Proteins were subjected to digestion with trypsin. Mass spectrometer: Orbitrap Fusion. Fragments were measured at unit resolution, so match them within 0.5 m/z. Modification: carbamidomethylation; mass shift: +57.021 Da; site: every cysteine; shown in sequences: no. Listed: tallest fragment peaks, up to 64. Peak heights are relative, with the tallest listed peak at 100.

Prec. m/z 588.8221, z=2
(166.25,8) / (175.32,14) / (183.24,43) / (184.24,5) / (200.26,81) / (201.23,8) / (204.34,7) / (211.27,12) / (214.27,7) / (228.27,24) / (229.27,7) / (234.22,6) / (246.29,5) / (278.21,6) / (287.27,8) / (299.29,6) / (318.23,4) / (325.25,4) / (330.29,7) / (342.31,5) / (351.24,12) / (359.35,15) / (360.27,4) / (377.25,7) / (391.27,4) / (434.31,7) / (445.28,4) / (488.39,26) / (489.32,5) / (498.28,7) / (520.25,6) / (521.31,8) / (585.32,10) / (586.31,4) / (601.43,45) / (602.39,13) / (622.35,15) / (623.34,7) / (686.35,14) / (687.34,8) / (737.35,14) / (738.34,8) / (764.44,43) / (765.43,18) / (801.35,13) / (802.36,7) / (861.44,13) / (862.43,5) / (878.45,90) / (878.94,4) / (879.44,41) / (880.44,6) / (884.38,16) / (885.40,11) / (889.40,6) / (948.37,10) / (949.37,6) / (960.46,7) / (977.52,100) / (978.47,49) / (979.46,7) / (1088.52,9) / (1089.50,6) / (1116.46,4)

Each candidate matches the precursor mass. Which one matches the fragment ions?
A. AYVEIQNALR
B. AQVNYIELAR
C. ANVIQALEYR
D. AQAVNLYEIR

Option: B; peptide: AQVNYIELAR. A count of matched b and y ions gives 4 for A, 10 for B, 1 for C and 5 for D.

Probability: 0.99
Ions assigned: 175.32 -> y1 +R, 246.29 -> y2 +A, 359.35 -> y3 +L, 488.39 -> y4 +E, 601.43 -> y5 +I, 764.44 -> y6 +Y, 878.45 -> y7 +N, 977.52 -> y8 +V, 200.26 -> b2 +AQ, 299.29 -> b3 +V, 228.27 -> y2-H2O, 342.31 -> y3-NH3, 861.44 -> y7-NH3, 1088.52 -> y9-NH3, 183.24 -> b2-NH3, 801.35 -> b7-NH3, 360.27 -> y3 13C, 602.39 -> y5 13C, 765.43 -> y6 13C, 802.36 -> b7-NH3 13C, 862.43 -> y7-NH3 13C, 978.47 -> y8 13C, 1089.50 -> y9-NH3 13C